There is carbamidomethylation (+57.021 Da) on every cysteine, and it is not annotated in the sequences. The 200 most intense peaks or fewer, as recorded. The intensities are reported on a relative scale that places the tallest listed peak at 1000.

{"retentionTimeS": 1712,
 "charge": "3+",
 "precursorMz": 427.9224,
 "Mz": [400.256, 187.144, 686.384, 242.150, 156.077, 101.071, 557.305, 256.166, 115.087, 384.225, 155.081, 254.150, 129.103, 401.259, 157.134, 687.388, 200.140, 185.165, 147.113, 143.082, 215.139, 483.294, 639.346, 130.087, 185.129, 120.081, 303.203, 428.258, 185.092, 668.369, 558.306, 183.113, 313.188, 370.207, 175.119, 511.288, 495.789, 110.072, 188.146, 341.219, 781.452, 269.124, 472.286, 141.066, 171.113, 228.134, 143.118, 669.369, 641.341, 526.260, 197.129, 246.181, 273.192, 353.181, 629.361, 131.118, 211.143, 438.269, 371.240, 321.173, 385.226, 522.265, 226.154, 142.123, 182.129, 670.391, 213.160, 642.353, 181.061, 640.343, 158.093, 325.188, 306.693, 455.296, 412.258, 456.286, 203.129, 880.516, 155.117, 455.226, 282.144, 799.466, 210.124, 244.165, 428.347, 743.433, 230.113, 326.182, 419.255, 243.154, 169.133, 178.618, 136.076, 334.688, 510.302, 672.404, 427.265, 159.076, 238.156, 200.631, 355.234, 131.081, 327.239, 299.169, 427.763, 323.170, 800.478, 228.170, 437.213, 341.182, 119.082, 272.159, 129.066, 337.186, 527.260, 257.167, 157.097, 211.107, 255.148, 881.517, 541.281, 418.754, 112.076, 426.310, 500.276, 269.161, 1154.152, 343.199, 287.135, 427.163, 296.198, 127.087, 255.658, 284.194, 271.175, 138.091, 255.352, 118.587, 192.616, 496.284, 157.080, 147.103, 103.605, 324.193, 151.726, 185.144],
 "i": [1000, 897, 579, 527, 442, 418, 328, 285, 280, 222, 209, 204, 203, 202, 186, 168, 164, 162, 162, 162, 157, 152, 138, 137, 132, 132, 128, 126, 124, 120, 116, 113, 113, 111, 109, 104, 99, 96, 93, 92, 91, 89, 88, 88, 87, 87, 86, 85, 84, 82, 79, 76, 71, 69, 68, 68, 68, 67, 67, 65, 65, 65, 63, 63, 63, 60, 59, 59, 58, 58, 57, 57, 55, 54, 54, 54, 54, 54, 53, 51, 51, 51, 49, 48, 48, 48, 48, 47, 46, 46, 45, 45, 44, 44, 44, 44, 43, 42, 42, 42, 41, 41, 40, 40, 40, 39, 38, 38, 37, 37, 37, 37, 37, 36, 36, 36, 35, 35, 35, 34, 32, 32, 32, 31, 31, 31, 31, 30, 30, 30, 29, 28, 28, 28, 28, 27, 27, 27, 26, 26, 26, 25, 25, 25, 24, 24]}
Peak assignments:
y4: 400.256
y7: 686.384
imm. Q: 101.071
b3: 256.166
a2: 115.087
b4: 384.225
int(PGV): 254.150
y1-H2O: 129.103
y4 iso1: 401.259
y7 iso1: 687.388
y1: 147.113
b2: 143.082
b5: 483.294
y1-NH3: 130.087
y3: 303.203
y7-H2O: 668.369
int(AIQ): 313.188
y5-NH3: 511.288
int(IQV): 341.219
y8-H2O: 781.452
int(GTQ-H2O): 269.124
y7-H2O iso1: 669.369
y2: 246.181
y6: 629.361
b4 iso1: 385.226
a5: 455.296
int(AIQV): 412.258
y8: 799.466
y7-H2O(2+): 334.688
b3-H2O: 238.156
y4(2+): 200.631
a3: 228.170
int(IGT): 272.159
b3 iso1: 257.167
int(GTQ): 287.135
Proposed sequence: AAIQVIGTQPGVK
Confidence: very strong
Theoretical neutral mass: 1280.7452 Da; Mass error: +0.1 ppm; Bonds covered: 10 of 12; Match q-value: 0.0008; Order taken from the database: T8-Q9

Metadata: Peptides were produced with trypsin as the protease. How were the spectra acquired? On Q Exactive HF, using HCD.